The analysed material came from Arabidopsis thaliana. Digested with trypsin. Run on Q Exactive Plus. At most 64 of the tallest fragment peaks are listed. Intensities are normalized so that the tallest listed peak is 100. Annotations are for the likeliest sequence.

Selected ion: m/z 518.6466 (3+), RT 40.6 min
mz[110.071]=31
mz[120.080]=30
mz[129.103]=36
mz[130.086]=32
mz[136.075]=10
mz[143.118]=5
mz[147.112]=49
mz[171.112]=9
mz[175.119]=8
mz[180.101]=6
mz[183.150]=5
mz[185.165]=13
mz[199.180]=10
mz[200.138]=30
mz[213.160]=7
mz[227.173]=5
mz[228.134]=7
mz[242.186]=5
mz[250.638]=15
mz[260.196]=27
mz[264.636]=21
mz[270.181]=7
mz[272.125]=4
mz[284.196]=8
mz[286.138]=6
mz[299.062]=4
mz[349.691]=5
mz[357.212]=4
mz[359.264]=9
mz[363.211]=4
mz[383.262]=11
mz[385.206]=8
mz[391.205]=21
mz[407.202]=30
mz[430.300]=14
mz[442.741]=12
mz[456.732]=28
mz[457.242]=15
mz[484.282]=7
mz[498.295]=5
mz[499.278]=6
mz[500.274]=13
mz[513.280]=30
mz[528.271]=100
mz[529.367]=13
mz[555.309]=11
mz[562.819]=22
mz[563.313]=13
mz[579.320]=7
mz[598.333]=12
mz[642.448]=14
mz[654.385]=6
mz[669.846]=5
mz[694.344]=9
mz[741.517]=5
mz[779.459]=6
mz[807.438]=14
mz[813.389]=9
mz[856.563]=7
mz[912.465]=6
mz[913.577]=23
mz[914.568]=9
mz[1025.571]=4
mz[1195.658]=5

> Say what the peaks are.
b4 (528.27), y1 (147.11), y1-H2O (129.10), y1-NH3 (130.09), imm(H) (110.07), b7++ (407.20), b9++ (513.28), b8++ (456.73), y2 (260.20), y9 (913.58), b10++ (562.82), b3 (391.21), b4++ (264.64), y4 (430.30), y6 (642.45), y5 (529.37), a4 (500.27), int. VI-CO (185.17), b11++ (598.33), int. VIVA (383.26), imm(Y) (136.08), b7 (813.39), y3 (359.26), int. IG (171.11), int. IVA (284.20), int. IGDV (385.21), int. VI (213.16), y8 (856.56), int. VAV (270.18), int. IGD (286.14), b8 (912.47), y2-H2O (242.19), int. IG-CO (143.12), y7 (741.52), b6++ (349.69), b11 (1195.66), a3 (363.21), b9 (1025.57), int. GDV (272.13)

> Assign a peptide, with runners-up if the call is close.
RYAHIGDVIVAVIK (99%)

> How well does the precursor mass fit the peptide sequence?
Using the theoretical m/z of 518.6436, one obtains an error of +5.8 ppm.